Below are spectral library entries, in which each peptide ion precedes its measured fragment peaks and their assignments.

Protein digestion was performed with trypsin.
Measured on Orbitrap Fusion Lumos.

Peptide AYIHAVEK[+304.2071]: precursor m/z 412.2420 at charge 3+
110.071 549 imm. H
136.075 999 imm. Y
166.061 278
207.112 622 a2
209.103 404 internal HA
223.155 113 internal IH-CO
226.817 172
234.124 164 b4-H2O^2+
235.107 85 b2
251.150 469 internal IH
256.154 105
270.152 109
290.161 98
305.214 220 tag ion
308.171 69 internal HAV
314.183 155
322.187 412 internal IHA
323.225 143
350.182 63
376.291 81
388.286 111
393.260 68
396.204 83
414.213 354 internal YIH
417.261 114
435.261 118 y5-H2O^2+
444.266 538 y5^2+
451.319 903 y1
457.256 87 a4
485.250 316 b4
500.809 33 y6^2+
528.292 87 a5
556.284 218 b5
562.351 186 y2-H2O
580.361 739 y2
582.341 26 y7^2+
584.317 61
590.341 28
627.361 30 a6
643.409 31
655.357 42 b6
661.421 38 y3-H2O
678.430 29
679.430 569 y3
709.377 22
712.380 25
713.359 23
727.394 33
732.465 84
750.467 709 y4
851.000 18
887.527 59 y5
Conf.: 99%

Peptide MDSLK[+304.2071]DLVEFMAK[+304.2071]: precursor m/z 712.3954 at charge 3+
120.080 91 imm. F
203.874 67
226.815 959
226.831 520
229.118 180 internal DL
230.170 130
247.073 115 b2
277.116 117 internal EF
305.213 179 tag ion
307.605 77
316.094 104 b3-H2O
334.104 120 b3
338.924 73
365.723 126
373.730 77
374.729 104
388.288 394
432.244 74
451.319 616 y1
461.304 109
473.247 67
474.785 79
497.760 72 b6^2+
512.756 67
522.355 999 y2
524.788 106
531.301 82
546.394 111 internal LK[+304.2071]
548.333 341 internal K[+304.2071]D
625.131 67
633.423 192 internal SLK[+304.2071]
653.394 689 y3
661.419 344 internal LK[+304.2071]D
745.314 123
745.427 77
748.450 366 internal DSLK[+304.2071]
800.465 498 y4
863.477 222
879.489 112 b5
911.496 85 y5-H2O
929.503 492 y5
994.519 351 b6
1028.574 143 y6
1107.589 106 b7
1109.535 76
1511.710 83
1593.985 77
1940.189 74
2165.642 87
Conf.: 99%

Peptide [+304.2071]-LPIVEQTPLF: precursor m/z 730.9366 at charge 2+
183.149 365 internal PI-CO
185.092 33
203.997 21
211.144 324 internal PI
212.102 32
226.812 147
226.828 363
230.169 25
240.098 38
240.719 22
258.180 36
279.170 142 y2
305.215 63 tag ion
308.198 35
312.192 44 internal TPL
323.135 40
324.117 24
357.176 26 internal VEQ
364.254 57
376.222 334 y3
390.304 189 a1
417.296 48
418.298 999 b1
428.778 28
477.271 49 y4
515.350 50 b2
531.382 109
534.325 28
543.329 65
567.312 33 internal PIVEQ
600.404 124
613.697 28
618.415 367
628.435 737 b3
655.902 53
696.423 26
699.509 61 a4
703.504 82
704.545 27
712.995 42
713.488 67
727.502 490 b4
745.338 42
801.477 28
802.476 35
856.544 305 b5
873.573 29
929.783 30
956.604 30 a6
984.601 180 b6
1000.663 25
1067.642 70 b7-H2O
1085.657 69 b7
1418.406 25
Conf.: 99%